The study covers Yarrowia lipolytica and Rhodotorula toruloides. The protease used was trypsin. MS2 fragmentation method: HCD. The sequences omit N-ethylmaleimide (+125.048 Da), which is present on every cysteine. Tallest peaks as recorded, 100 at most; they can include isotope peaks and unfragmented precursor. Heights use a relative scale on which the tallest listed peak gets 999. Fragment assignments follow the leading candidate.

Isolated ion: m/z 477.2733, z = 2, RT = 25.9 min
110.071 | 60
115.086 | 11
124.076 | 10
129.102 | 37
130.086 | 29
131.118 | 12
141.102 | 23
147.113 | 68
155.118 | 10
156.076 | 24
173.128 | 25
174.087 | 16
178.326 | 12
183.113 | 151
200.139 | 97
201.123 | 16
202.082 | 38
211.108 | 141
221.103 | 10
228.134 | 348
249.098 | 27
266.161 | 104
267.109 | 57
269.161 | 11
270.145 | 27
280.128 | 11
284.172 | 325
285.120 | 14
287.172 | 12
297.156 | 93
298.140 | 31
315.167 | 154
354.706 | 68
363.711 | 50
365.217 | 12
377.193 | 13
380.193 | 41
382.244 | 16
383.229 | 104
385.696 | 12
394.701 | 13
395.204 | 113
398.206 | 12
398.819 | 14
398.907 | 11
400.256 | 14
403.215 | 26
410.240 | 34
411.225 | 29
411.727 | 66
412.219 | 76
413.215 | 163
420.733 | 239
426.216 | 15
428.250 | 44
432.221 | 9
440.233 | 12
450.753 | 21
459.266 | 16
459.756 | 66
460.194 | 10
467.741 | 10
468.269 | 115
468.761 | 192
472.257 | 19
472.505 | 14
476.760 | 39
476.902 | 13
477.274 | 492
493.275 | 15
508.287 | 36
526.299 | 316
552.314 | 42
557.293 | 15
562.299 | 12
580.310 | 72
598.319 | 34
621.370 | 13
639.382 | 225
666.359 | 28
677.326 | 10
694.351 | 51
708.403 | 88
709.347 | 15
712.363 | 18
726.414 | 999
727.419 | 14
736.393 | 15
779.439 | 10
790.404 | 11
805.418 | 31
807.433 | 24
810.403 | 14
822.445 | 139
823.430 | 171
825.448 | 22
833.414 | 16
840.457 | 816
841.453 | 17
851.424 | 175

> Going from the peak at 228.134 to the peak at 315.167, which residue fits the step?
The gap equals 87.033 and corresponds to serine (S), which has a residue mass of 87.032.

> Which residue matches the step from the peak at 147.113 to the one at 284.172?
A residue mass of 137.059, that of histidine (H), matches the observed gap of 137.059.

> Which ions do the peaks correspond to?
726.414 y(6)
840.457 y(7)
477.274 prec^2
228.134 b(2)
284.172 y(2)
526.299 y(4)
420.733 y(7)^2
639.382 y(5)
468.761 prec-NH3^2
823.430 y(7)-NH3
413.215 y(3)
315.167 b(3)
183.113 internal SL-H2O
211.108 b(2)-NH3
822.445 y(7)-H2O
468.269 prec-H2O^2
395.204 y(3)-H2O
266.161 y(2)-H2O
200.139 a(2)
297.156 b(3)-H2O
708.403 y(6)-H2O
412.219 y(7)-NH3^2
147.113 y(1)
354.706 y(6)-H2O^2
411.727 y(7)-H2O^2
110.071 imm. H
267.109 internal EH
363.711 y(6)^2
428.250 b(4)
380.193 internal IEH
202.082 internal NS
129.102 y(1)-H2O
508.287 y(4)-H2O
410.240 b(4)-H2O
298.140 b(3)-NH3
411.225 b(4)-NH3
130.086 y(1)-NH3
249.098 internal EH-H2O
173.128 internal SL-CO
807.433 b(7)
841.453 y(7) 13C
174.087 internal NS-CO
201.123 internal SL
493.275 internal LIEH
400.256 a(4)
727.419 y(6) 13C
621.370 y(5)-H2O
287.172 a(3)
790.404 b(7)-NH3
779.439 a(7)

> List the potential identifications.
INSLIEHK
Certainty: 0.99

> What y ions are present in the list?
y1, y2, y3, y4, y5, y6 and y7.